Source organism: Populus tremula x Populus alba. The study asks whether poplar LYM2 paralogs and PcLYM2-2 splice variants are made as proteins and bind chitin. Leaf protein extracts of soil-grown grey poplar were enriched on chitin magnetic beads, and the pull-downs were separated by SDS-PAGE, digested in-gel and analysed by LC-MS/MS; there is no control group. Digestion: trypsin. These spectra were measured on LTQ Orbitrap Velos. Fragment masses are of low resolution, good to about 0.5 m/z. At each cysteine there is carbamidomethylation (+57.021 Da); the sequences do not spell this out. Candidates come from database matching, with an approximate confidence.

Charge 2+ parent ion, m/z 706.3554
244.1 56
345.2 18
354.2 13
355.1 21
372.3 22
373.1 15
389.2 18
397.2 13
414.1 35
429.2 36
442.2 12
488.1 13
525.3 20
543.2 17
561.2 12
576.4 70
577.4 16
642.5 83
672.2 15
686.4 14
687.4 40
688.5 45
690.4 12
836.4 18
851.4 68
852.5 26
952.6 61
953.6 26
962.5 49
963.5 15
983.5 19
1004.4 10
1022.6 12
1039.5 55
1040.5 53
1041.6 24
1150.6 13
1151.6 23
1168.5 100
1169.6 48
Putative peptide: AGPFSTFQFGQPK
Est. probability: 99%
Also possible: none found
PTMs: none; Molecular formula: C67H94N16O18; Backbone bonds with an ion: 8 of 12; Measured neutral mass: 1410.696 Da; Order taken from the database: A1-G2, P3-F4, F7-Q8, P12-K13
Assignments:
244.1,y2
372.3,y3
429.2,y4
576.4,y5
851.4,y7
952.6,y8
1039.5,y9
642.5,y11^2
561.2,b6
836.4,b8
983.5,b9
1168.5,b11
354.2,y3-18
686.4,y6-18
687.4,y6-17
442.2,b5-18
543.2,b6-18
690.4,b7-18
1150.6,b11-18
1151.6,b11-17
345.2,a4
355.1,b4-18 or y3-17
1022.6,y9-17 or b10-18
577.4,y5 13C
852.5,y7 13C
953.6,y8 13C
1169.6,b11 13C